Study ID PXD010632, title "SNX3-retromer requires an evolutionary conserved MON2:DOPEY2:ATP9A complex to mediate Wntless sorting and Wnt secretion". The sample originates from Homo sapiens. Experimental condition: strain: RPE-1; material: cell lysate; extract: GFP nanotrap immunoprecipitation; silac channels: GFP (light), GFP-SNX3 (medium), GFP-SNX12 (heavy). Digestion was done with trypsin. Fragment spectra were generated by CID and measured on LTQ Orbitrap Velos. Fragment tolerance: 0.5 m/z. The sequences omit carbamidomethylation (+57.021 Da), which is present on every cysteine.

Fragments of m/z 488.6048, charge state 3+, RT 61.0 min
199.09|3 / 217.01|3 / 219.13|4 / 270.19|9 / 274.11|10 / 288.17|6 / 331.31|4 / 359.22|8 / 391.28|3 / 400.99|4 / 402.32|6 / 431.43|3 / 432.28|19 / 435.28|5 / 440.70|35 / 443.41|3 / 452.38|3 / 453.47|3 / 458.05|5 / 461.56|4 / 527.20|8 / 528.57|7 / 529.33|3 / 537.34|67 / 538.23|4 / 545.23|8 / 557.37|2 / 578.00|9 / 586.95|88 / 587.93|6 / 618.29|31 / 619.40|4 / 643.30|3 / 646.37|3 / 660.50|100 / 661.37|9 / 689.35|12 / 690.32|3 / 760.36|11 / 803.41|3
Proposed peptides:
1. GSFVNGVFEVHK[Label:13C(6)15N(2)]K[Label:13C(6)15N(2)]: 85%
2. anything else: 15%
Modifications: a heavy SILAC label on K12 and a heavy SILAC label on K13
Mass error: +1.5 ppm
Cleavages seen: 5 of 12
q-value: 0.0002
Order taken from the database: G1-S2, N5-V7, F8-E9, V10-K13
What each peak is:
- y11^2+, 660.50
- y10^2+, 586.95
- y9^2+, 537.34
- y11^3+, 440.70
- b3-H2O or y2-NH3, 274.11
- y10-H2O^2+, 578.00
- y4, 527.20
- y6^2+, 402.32
- b7^2+, 331.31
- b7-H2O, 643.30
- b4, 391.28
- y6, 803.41